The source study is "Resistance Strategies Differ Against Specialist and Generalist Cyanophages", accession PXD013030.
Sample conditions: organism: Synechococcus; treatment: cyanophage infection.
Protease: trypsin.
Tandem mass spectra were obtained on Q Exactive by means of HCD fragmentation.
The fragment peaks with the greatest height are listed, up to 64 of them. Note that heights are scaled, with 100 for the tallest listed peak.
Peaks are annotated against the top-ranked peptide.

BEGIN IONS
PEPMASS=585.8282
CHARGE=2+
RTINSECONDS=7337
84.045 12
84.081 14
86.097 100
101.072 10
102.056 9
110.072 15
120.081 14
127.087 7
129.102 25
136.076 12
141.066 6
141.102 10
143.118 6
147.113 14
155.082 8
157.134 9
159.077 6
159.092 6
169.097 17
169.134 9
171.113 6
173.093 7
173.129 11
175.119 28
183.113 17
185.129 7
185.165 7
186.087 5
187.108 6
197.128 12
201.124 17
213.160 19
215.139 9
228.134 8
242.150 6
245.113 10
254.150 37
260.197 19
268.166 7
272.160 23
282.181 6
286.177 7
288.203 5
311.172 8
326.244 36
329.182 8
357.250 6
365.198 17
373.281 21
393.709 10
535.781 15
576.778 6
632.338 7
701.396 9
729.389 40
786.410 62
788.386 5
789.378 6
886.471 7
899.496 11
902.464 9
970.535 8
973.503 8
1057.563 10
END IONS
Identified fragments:
632.338 → y6
729.389 → y7 +P
365.198 → y7^2+
786.410 → y8 +G
393.709 → y8^2+
899.496 → y9 +L
970.535 → y10 +A
1057.563 → y11 +S
201.124 → b2 +LS
272.160 → b3 +A
183.113 → b2-H2O
254.150 → b3-H2O
173.129 → a2
127.087 → GP-CO internal
141.066 → SA-H2O internal
143.118 → LG-CO internal
155.082 → GP internal
157.134 → AL-CO internal
159.077 → SA internal
171.113 → LG internal
185.129 → AL internal
197.128 → LT-H2O internal
215.139 → LT internal
228.134 → GGL internal
242.150 → ALG internal
268.166 → LGP internal
329.182 → SALG internal
84.045 → E-H2O immonium
86.097 → L/I immonium
102.056 → E immonium
Best hit: LSALGPGGLTRE - uncertain / ISALGPGGLTRE - uncertain
Leucine and isoleucine cannot be told apart here.